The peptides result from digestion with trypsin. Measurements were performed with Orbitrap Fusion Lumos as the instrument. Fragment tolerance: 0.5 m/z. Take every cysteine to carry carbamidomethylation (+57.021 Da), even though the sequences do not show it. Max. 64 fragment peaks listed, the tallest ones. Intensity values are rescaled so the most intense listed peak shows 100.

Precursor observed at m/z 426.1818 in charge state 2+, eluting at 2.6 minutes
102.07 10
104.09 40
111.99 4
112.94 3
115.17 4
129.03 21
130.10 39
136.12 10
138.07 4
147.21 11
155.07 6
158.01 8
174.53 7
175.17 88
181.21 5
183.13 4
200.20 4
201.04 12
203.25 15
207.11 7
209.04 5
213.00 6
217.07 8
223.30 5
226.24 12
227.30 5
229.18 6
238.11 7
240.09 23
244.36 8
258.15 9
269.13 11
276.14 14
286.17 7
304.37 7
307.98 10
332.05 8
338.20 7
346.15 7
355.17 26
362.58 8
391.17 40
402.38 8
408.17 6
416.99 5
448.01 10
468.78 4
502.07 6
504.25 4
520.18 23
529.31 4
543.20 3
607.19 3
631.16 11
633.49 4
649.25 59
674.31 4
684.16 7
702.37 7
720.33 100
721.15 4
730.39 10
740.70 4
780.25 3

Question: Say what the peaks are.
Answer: 391.17 y3 +SER, 520.18 y4 +E, 649.25 y5 +E, 720.33 y6 +A, 203.25 b2 +MA, 332.05 b3 +E, 286.17 y2-H2O, 631.16 y5-H2O, 702.37 y6-H2O, 175.17 y1 or a2, 721.15 y6 iso1

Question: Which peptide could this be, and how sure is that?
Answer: MAEESER
Match probability: 99%

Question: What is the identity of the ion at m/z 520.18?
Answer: m/z 520.18 corresponds to y4, i.e. the last 4 residues (ESER), charge 1+.

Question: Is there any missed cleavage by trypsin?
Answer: None.

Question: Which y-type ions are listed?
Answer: y3, y4, y5 and y6.